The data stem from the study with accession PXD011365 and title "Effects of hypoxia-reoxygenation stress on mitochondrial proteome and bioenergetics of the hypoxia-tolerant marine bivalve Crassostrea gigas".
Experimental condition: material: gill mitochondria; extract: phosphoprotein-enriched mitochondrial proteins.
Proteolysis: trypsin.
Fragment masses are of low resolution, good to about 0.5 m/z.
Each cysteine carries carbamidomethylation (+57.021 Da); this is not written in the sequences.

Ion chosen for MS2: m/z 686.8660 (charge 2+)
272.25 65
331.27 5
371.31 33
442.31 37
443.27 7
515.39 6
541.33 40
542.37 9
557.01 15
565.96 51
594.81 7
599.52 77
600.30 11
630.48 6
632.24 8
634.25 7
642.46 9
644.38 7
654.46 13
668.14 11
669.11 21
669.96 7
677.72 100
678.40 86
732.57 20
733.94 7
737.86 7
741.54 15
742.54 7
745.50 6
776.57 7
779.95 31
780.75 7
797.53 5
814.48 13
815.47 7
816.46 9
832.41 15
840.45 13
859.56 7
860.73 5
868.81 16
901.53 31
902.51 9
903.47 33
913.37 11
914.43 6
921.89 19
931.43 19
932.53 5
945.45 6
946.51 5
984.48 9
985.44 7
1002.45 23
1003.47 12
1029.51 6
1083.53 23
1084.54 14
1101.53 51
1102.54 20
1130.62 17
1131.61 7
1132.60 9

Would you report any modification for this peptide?
No, none to report.

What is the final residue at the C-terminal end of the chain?
The residue is arginine (R).

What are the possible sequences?
IETQCSIVAVPR (prob. 99%)

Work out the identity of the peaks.
272.25	y2
371.31	y3
442.31	y4
541.33	y5
654.46	y6
741.54	y7
901.53	y8
1029.51	y9
515.39	y9^2+
1130.62	y10
565.96	y10^2+
630.48	y11^2+
632.24	b5
832.41	b7
931.43	b8
1002.45	b9
1101.53	b10
557.01	y10-18^2+
814.48	b7-18
913.37	b8-18
984.48	b9-18
1083.53	b10-18
677.72	parent-18^2+
443.27	y4 13C
542.37	y5 13C
742.54	y7 13C
902.51	y8 13C
932.53	b8 13C
1003.47	b9 13C
1102.54	b10 13C
1131.61	y10 13C

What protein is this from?
CUB domain-containing protein (A0A8W8LD51), residues 107 to 118.

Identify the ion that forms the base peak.
For m/z 677.72, the assignment is parent-18^2+: the whole peptide after loss of water.

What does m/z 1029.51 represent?
m/z 1029.51 is due to y9, that is, the last 9 residues (QCSIVAVPR), charge 1+.

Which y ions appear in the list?
y2, y3, y4, y5, y6, y7, y8, y9, y10 and y11.